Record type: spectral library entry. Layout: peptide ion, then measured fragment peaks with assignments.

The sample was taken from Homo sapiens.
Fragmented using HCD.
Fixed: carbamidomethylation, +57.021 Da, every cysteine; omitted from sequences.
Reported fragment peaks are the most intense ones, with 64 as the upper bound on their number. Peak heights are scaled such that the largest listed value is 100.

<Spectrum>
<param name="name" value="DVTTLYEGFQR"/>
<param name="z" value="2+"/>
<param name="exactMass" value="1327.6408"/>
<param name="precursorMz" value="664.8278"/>
<mz>102.056 110.072 115.087 120.081 127.087 129.103 130.087 136.076 143.119 147.113 157.134 163.087 169.098 171.113 173.129 174.056 175.107 175.120 185.092 185.129 187.108 187.145 201.124 203.103 215.103 215.136 226.119 249.161 272.175 286.152 298.141 298.177 303.179 316.152 343.237 355.158 381.177 399.188 417.197 428.213 446.238 450.248 485.314 487.777 494.262 507.268 512.273 539.770 608.824 636.311 645.336 685.382 799.374 804.379 859.425 861.520 877.415 912.458 997.459 1011.586 1013.508 1072.544 1114.555 1140.613</mz>
<intensity>6 6 5 24 2 6 5 19 5 7 5 6 4 2 2 8 3 21 13 4 77 6 11 8 45 7 5 7 4 4 11 7 4 8 8 3 21 30 2 2 8 4 11 2 5 35 10 6 11 33 11 2 100 2 2 8 4 39 2 7 28 6 27 5</intensity>
<ion>"E immonium" "" "" "F immonium" "" "" "" "Y immonium" "" "" "" "" "" "" "int VT-CO" "" "int TT-CO" "y1" "int TT-H2O" "" "a2" "" "int VT" "int TT" "b2" "" "" "" "" "y2-NH3" "b3-H2O" "" "y2" "b3" "" "" "" "b4-H2O" "b4" "" "" "y3" "" "" "" "y4" "b5-H2O" "" "" "y5" "" "" "y6" "b7-H2O" "" "" "" "y7" "" "" "y8" "" "y9" ""</ion>
</Spectrum>
Reliability: high, 99%

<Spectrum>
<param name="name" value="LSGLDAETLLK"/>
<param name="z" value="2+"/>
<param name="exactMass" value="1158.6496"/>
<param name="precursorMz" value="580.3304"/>
<mz>84.045 84.081 86.097 87.044 102.055 104.053 110.071 120.081 125.107 128.107 129.102 130.086 136.076 143.118 145.060 147.112 155.118 157.133 167.081 171.112 173.128 175.119 183.112 185.092 185.128 187.071 201.087 201.123 215.138 217.137 229.118 230.150 233.095 240.134 258.144 260.196 261.089 272.172 286.139 302.133 316.113 343.233 357.176 373.172 373.279 399.148 417.161 442.275 474.328 512.233 530.244 569.254 587.265 603.370 656.288 666.369 674.406 682.339 769.372 789.434 902.516 959.539 1046.570 1161.584</mz>
<intensity>1 3 100 2 1 7 2 3 3 1 5 3 2 8 1 7 3 8 1 3 21 2 5 2 3 2 1 12 2 1 1 1 3 12 6 6 3 1 2 2 2 3 1 2 3 3 2 2 6 3 2 1 2 2 1 1 6 1 1 11 2 7 8 2</intensity>
<ion>"E-H2O immonium" "K-NH3 immonium" "L/I immonium" "" "E immonium" "" "" "" "" "" "y1-H2O" "y1-NH3" "" "int GL-CO" "int SG" "y1" "" "" "" "int GL" "a2" "" "b2-H2O" "" "" "int DA" "int AE" "b2" "int TL" "" "int LD" "a3" "" "b3-H2O" "b3" "y2" "" "" "int GLD" "int AET" "int DAE" "" "int GLDA" "int SGLD" "y3" "" "int DAET" "" "y4" "" "" "" "" "y5" "" "" "y6" "" "b8-H2O" "y7" "y8" "y9" "y10" ""</ion>
</Spectrum>
Reliability: high, 99%

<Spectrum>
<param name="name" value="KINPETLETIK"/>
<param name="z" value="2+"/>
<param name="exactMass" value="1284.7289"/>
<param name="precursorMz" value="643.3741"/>
<mz>120.081 129.103 130.087 136.076 147.113 175.120 187.145 195.077 197.166 198.125 213.088 224.177 227.104 231.114 241.203 242.187 249.124 260.199 266.187 293.114 293.198 310.140 311.209 321.193 326.172 328.152 338.220 339.203 356.230 361.247 390.213 472.280 490.291 518.267 520.242 537.267 552.271 570.281 603.377 617.340 653.317 671.332 683.376 684.320 704.423 716.405 733.398 766.403 767.361 768.353 785.375 796.463 815.453 833.473 845.453 846.477 880.449 912.504 925.497 930.519 1008.531 1026.554 1044.563 1157.647</mz>
<intensity>4 100 16 16 20 10 5 6 16 16 4 17 7 4 6 10 7 7 4 9 5 7 19 7 4 7 14 15 8 13 5 5 13 7 4 5 4 14 8 15 13 7 4 5 17 11 13 8 11 5 4 5 4 5 4 8 5 7 6 60 13 14 41 13</intensity>
<ion>"" "y1-H2O" "y1-NH3" "" "y1" "" "" "" "" "" "" "b2-H2O" "int PE" "" "" "b2" "" "y2" "" "" "" "int PET-H2O" "" "" "" "int PET" "b3-H2O" "b3-NH3" "b3" "y3" "" "y4-H2O" "y4" "" "" "" "" "int PETLE" "y5" "" "" "int PETLET" "b6" "" "y6" "" "" "" "" "" "" "b7" "y7-H2O" "y7" "" "" "" "y8-H2O" "b8" "y8" "" "b9" "y9" "y10"</ion>
</Spectrum>
Reliability: high, 99%

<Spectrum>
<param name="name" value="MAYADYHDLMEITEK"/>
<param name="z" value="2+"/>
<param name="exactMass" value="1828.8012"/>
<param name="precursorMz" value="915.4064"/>
<mz>110.072 126.386 129.102 130.068 130.086 131.031 136.076 146.673 147.113 175.090 187.913 203.084 203.101 207.112 235.107 258.144 276.154 306.143 321.126 350.134 358.775 366.147 377.201 448.411 490.287 504.677 552.212 626.257 733.335 748.605 750.355 814.364 967.371 975.409 978.477 1115.539 1211.473 1278.604 1340.537 1393.612 1394.640 1464.679 1465.686 1776.561</mz>
<intensity>13 7 24 10 23 8 97 10 53 51 10 67 13 18 15 29 19 14 14 27 11 24 100 12 20 13 18 18 21 14 22 46 25 20 67 64 22 21 56 19 19 18 27 19</intensity>
<ion>"H immonium" "" "y1-H2O" "" "y1-NH3" "" "Y immonium" "" "y1" "a2" "" "b2" "" "int AY-CO" "int AY" "y2-H2O" "y2" "int AYA" "" "int YAD" "" "b3" "y3" "" "y4" "" "b5" "" "y6-NH3" "" "" "y13++" "b8" "" "y8" "y9" "b10" "y10" "b11" "y11" "" "y12" "y12 iso1" ""</ion>
</Spectrum>
Reliability: high, 99%

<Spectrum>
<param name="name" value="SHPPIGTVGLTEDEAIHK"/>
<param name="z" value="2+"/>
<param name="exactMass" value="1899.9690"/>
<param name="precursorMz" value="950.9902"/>
<mz>110.071 129.102 130.086 143.117 147.112 156.076 166.060 183.148 195.087 197.103 208.071 225.097 240.134 244.164 246.180 258.143 263.112 266.160 284.171 308.196 322.150 353.218 390.232 397.253 466.264 468.288 532.288 553.295 565.335 597.334 664.364 735.432 765.894 774.898 781.398 790.413 809.377 822.889 829.938 838.944 887.449 896.402 905.471 942.456 971.484 979.443 997.465 1055.526 1080.553 1081.542 1093.542 1112.557 1113.543 1209.578 1211.626 1280.629 1369.709 1370.681 1393.717 1504.698 1579.826 1580.807 1617.782 1676.875</mz>
<intensity>36 8 2 7 6 8 4 2 4 4 5 36 4 4 2 2 8 15 32 5 9 3 2 3 3 4 3 4 6 7 4 4 9 9 4 5 3 2 16 100 3 4 17 7 3 5 5 2 5 3 3 8 4 2 2 7 5 2 12 2 8 5 5 7</intensity>
<ion>"H immonium" "y1-H2O" "y1-NH3" "" "y1" "" "" "" "" "a2" "" "b2" "int GTV-H2O" "" "" "int GTV" "" "y2-H2O" "y2" "int PPI" "b3" "" "" "y3" "int PPIGT" "y4" "b5" "" "int PPIGTV" "y5" "" "" "" "" "" "y15++" "" "" "y16-H2O++" "y16++" "" "" "" "y8" "" "" "" "y9" "" "" "" "y10" "" "" "y11" "" "y13" "" "" "b15" "y15" "" "b16" "y16"</ion>
</Spectrum>
Reliability: high, 99%

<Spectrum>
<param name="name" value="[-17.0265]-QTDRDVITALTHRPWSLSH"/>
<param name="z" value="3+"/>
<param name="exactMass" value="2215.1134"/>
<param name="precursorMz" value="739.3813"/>
<mz>110.072 136.076 156.077 175.119 201.123 225.098 229.118 243.109 314.675 356.193 447.720 483.240 560.787 599.239 628.341 681.683 687.688 688.026 693.693 694.363 698.312 724.044 724.376 725.375 726.359 733.375 733.706 745.890 746.392 791.406 793.414 811.393 874.452 882.461 887.956 894.431 909.567 910.556 913.458 921.963 922.462 930.975 965.511 973.516 983.475 987.516 988.014 1008.538 1009.033 1014.009 1016.027 1016.535 1017.033 1019.517 1021.530 1022.029 1022.529 1031.032 1040.027 1040.537 1096.573 1120.568 1197.622 1198.606</mz>
<intensity>40 9 100 4 8 17 5 36 4 4 4 8 5 9 20 4 4 10 4 9 5 4 8 8 9 20 31 14 15 8 5 6 3 5 6 4 8 5 4 8 16 8 6 22 14 27 40 3 7 3 4 8 22 9 5 34 56 38 5 8 5 10 5 4</intensity>
<ion>"H immonium" "" "y1" "" "int SL" "y2-H2O" "" "y2" "" "y3" "b8-H2O++" "b9-H2O++" "y9++" "b5" "" "" "" "" "" "y12-H2O++" "b6" "" "" "" "y6" "precursor-H2O+++" "precursor-NH3+++" "b13++" "b13++ iso1" "" "" "b7" "" "y7" "" "b8-H2O" "" "" "" "b16-H2O++" "b16-NH3++" "b16++" "" "" "b9" "b17++" "b17++ iso1" "" "" "" "" "" "" "y8" "" "b18-H2O++" "b18-H2O++ iso1" "b18++" "" "" "b10" "y9" "b11" ""</ion>
</Spectrum>
Reliability: high, 99%